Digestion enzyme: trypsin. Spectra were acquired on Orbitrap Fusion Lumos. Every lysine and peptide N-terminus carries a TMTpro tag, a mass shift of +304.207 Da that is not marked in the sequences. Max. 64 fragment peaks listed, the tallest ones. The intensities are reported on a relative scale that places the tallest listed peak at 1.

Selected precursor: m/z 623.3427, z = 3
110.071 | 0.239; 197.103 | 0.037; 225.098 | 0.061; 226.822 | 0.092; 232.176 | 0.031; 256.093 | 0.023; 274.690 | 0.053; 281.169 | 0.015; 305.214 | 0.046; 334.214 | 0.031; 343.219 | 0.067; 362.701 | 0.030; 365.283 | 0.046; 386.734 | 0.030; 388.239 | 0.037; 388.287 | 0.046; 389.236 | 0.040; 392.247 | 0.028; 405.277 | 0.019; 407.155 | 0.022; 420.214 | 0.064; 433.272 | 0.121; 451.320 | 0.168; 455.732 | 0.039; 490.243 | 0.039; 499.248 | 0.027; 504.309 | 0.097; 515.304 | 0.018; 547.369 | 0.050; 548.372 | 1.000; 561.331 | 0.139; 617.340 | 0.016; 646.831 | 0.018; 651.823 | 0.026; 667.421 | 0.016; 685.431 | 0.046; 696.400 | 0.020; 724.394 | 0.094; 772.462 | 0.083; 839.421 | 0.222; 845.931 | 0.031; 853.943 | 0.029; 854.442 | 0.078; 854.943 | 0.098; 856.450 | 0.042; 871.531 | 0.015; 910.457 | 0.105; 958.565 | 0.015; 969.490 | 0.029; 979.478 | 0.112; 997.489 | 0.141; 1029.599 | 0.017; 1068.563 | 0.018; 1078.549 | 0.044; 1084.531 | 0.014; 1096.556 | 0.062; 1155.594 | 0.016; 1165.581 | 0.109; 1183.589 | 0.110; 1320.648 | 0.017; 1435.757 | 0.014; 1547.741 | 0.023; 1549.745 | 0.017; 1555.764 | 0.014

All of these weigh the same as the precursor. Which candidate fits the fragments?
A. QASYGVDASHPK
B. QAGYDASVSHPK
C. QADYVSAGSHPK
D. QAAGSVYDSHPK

B

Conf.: 99%
Fragment ions:
m/z 110.071: immonium H
m/z 197.103: internal-SH-CO
m/z 225.098: internal-SH
m/z 274.690: y2++
m/z 305.214: tag ion
m/z 343.219: y3++
m/z 386.734: y4++
m/z 405.277: a1+
m/z 407.155: internal-AGYD
m/z 433.272: b1+
m/z 451.320: y1+
m/z 504.309: b2+
m/z 515.304: y7++
m/z 548.372: y2+
m/z 561.331: b3+
m/z 617.340: precursor-H2O+++
m/z 651.823: b10-H2O++
m/z 667.421: y3-H2O+
m/z 685.431: y3+
m/z 696.400: a4+
m/z 724.394: b4+
m/z 772.462: y4+
m/z 839.421: b5+
m/z 871.531: y5+
m/z 910.457: b6+
m/z 958.565: y6+
m/z 969.490: a7+
m/z 979.478: b7-H2O+
m/z 997.489: b7+
m/z 1029.599: y7+
m/z 1068.563: a8+
m/z 1078.549: b8-H2O+
m/z 1096.556: b8+
m/z 1155.594: a9+
m/z 1165.581: b9-H2O+
m/z 1183.589: b9+
m/z 1320.648: b10+
m/z 1435.757: y11+